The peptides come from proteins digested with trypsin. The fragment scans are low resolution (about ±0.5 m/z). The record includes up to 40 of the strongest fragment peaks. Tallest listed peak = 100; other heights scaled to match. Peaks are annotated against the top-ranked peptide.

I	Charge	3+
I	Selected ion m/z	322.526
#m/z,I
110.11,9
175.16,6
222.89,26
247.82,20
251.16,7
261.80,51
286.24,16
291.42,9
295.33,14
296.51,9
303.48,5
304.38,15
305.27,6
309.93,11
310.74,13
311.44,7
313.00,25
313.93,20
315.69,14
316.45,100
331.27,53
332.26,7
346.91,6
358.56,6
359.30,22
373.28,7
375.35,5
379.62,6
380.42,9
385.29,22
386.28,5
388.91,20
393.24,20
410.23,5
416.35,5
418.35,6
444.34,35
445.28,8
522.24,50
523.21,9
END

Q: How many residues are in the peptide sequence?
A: 8 residues long.

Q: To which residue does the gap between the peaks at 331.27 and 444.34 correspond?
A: The residue mass of leucine or isoleucine (L/I) is 113.08, which matches the gap of 113.07.

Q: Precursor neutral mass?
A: Computed: 964.556 Da. Method: (m/z − 1.00728) × 3.

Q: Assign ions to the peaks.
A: 316.45: parent-18^3; 331.27: y3; 261.80: b4^2; 522.24: b4; 444.34: y4; 222.89: y4^2; 385.29: b3; 110.11: imm H; 291.42: y5^2; 523.21: b4 iso1; 445.28: y4 iso1; 175.16: y1; 386.28: b3 iso1

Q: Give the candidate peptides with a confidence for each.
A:
  RVEHLGVR 95%